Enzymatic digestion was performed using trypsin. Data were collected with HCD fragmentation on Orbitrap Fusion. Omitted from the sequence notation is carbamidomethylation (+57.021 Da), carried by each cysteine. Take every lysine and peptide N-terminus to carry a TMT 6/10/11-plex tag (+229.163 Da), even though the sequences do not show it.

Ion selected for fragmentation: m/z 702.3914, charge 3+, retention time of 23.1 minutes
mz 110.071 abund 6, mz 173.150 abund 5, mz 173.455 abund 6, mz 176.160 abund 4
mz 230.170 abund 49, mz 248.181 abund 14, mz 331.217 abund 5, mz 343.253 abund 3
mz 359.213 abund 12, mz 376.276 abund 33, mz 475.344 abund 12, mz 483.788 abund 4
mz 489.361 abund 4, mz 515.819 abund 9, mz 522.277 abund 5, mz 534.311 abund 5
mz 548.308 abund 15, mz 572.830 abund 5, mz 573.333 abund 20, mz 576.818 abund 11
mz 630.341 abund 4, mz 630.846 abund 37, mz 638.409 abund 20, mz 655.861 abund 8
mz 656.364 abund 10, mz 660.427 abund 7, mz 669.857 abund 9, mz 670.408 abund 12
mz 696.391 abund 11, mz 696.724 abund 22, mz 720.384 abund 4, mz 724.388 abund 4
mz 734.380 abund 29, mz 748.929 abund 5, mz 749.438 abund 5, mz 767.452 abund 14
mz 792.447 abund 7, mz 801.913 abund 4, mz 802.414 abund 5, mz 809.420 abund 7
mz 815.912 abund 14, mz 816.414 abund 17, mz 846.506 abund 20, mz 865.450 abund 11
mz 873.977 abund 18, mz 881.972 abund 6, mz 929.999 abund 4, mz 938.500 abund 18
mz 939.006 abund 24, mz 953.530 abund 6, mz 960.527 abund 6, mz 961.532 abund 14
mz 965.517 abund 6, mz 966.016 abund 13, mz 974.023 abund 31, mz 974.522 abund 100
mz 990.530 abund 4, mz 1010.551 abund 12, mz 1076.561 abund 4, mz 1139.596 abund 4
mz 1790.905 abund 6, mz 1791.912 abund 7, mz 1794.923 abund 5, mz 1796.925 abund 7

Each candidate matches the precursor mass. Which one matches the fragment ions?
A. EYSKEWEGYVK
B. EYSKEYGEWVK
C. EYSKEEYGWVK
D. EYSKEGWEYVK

D, namely EYSKEGWEYVK. b and y ions that find a matching peak: 15 for A, 14 for B, 14 for C and 19 for D.

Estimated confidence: high
Peaks accounted for: 230.170 whole tag, 331.217 a1+, 359.213 b1+, 376.276 y1+, 475.344 y2+, 483.788 b4++, 522.277 b2+, 548.308 b5++, 576.818 b6++, 638.409 y3+, 669.857 b7++, 696.391 p-H2O+++, 696.724 p-H2O+++ isotope, 734.380 b8++, 748.929 y8++, 749.438 y4-H2O+, 767.452 y4+, 792.447 y9++, 815.912 b9++, 816.414 b9++ isotope, 865.450 b10++, 873.977 y10++, 953.530 y5+, 1010.551 y6+, 1139.596 y7+